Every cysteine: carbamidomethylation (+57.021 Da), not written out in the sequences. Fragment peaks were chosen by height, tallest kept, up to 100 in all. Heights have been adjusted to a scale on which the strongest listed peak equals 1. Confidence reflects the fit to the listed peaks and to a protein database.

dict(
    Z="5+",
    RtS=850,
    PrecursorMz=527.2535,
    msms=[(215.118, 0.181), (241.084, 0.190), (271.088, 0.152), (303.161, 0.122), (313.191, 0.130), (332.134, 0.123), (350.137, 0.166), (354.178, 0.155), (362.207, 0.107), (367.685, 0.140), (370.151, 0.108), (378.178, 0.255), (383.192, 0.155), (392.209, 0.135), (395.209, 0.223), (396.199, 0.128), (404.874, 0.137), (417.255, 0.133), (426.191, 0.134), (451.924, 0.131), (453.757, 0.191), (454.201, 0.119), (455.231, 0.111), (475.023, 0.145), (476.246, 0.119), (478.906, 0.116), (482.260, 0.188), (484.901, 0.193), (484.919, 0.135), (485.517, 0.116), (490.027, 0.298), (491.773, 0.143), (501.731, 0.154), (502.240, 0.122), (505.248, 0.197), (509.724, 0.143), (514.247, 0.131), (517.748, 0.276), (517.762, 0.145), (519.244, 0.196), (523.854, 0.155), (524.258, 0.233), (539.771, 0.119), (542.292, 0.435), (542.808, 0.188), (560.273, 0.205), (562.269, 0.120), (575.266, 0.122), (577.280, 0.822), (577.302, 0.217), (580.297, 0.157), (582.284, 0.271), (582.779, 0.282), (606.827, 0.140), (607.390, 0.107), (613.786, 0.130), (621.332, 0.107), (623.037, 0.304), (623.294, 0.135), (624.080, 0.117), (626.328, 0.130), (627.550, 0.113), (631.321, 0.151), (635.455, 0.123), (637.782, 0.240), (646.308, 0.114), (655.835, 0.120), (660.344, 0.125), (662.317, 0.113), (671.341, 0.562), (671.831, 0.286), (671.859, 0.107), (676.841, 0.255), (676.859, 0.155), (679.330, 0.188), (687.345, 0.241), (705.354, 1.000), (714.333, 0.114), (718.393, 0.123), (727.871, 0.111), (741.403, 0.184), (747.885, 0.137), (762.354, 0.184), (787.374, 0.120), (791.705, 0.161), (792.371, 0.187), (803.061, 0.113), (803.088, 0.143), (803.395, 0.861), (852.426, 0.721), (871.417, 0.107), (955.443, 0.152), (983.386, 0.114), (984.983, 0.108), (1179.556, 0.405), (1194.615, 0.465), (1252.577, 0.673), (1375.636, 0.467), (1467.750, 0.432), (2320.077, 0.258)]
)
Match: KPSYGRSEEEQEEGYRKPSYGR
Confidence: 90%
Monoisotopic mass: 2631.2314 Da | Precursor mass error: -0.1 ppm | Bond coverage: 9 of 21 | Protein match: Uncharacterized protein At5g39570 (At5g39570, Q9FKA5) | Taxon: Arabidopsis thaliana | Stretches of unproven order: P2-S3, G5-E9, G14-S19, Y20-R22
Peak identities: y2-NH3 215.118, b3 313.191, int(EGY) 350.137, y3-NH3 378.178, y3 395.209, y10 3+ 404.874, b4 476.246, b9 2+ 517.748, precursor-NH3 5+ 523.854, y9 2+ 542.292, y5-NH3 562.269, b10 2+ 582.284, b11-NH3 2+ 637.782, b11 2+ 646.308, y11-H2O 2+ 662.317, y11 2+ 671.341, y10-H2O 1194.615, y21 2+ 1252.577, y19 2320.077

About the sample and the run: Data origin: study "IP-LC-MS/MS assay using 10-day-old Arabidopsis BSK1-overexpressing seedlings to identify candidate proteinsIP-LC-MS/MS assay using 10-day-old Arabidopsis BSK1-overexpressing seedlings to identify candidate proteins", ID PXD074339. This one is from Arabidopsis thaliana. The sample: material: seedlings; time: 10 days; extract: anti-GFP immunoprecipitation. Proteins were subjected to digestion with trypsin. The fragmentation method was CID, and the measurements were made on timsTOF Pro.